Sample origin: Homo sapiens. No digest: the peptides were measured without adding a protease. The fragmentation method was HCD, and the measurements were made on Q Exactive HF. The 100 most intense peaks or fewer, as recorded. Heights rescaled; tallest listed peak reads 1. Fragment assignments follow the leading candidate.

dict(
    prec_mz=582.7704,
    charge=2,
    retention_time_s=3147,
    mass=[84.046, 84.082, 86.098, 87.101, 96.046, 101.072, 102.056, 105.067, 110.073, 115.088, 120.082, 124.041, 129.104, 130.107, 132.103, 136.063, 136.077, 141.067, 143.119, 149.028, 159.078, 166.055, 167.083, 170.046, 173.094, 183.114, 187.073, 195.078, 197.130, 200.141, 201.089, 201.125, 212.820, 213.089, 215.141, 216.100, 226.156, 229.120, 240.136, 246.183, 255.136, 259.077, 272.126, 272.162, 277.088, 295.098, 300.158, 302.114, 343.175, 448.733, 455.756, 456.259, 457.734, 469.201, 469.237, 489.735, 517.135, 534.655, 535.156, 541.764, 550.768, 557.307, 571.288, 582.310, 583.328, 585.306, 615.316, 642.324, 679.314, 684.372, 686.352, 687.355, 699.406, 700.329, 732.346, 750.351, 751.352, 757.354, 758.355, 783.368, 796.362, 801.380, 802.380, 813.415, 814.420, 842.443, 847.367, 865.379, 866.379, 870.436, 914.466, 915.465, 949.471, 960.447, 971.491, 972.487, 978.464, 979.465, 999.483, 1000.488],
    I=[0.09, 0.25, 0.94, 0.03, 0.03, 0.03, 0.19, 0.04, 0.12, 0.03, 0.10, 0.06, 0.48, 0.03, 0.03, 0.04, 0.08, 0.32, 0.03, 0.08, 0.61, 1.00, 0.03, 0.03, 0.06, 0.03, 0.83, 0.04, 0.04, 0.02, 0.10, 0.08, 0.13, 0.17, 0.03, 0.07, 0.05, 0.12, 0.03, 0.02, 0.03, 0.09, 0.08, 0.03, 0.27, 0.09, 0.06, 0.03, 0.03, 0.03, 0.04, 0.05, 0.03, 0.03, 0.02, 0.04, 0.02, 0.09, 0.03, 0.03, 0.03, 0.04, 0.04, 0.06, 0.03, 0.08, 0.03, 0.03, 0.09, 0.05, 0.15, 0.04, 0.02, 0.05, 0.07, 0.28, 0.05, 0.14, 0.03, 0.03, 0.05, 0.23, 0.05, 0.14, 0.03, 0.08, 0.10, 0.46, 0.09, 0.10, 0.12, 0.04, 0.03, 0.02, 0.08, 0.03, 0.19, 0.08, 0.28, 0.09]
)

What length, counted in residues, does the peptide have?
The peptide has 10 residues.

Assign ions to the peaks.
84.046 = Imm-E-18; 86.098 = Imm-L/I; 87.101 = Imm-L/I M+1; 102.056 = Imm-E; 159.078 = a2; 166.055 = y1; 187.073 = b2; 201.125 = int. LD-28; 229.120 = int. LD; 272.162 = a3; 277.088 = y2-18; 295.098 = y2; 300.158 = b3; 343.175 = int. DAR; 456.259 = int. LDAR; 457.734 = y8-64^2; 489.735 = y8^2; 550.768 = prec-64^2; 615.316 = y5-64; 642.324 = b6; 679.314 = y5; 686.352 = y6-64; 687.355 = y6-64 M+1; 732.346 = y6-18; 750.351 = y6; 751.352 = y6 M+1; 757.354 = b7; 758.355 = b7 M+1; 801.380 = y7-64; 802.380 = y7-64 M+1; 842.443 = a8; 847.367 = y7-18; 865.379 = y7; 866.379 = y7 M+1; 870.436 = b8; 914.466 = y8-64; 915.465 = y8-64 M+1; 960.447 = y8-18; 971.491 = a9; 972.487 = a9 M+1; 978.464 = y8; 979.465 = y8 M+1; 999.483 = b9; 1000.488 = b9 M+1

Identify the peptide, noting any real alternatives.
1. GELDARDLEM(ox) (near certain)

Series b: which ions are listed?
b2, b3, b6, b7, b8 and b9.

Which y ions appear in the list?
y1, y2, y5, y6, y7 and y8.

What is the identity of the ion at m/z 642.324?
m/z 642.324 is assigned as b6, that is, the first 6 residues (GELDAR), charge 1+.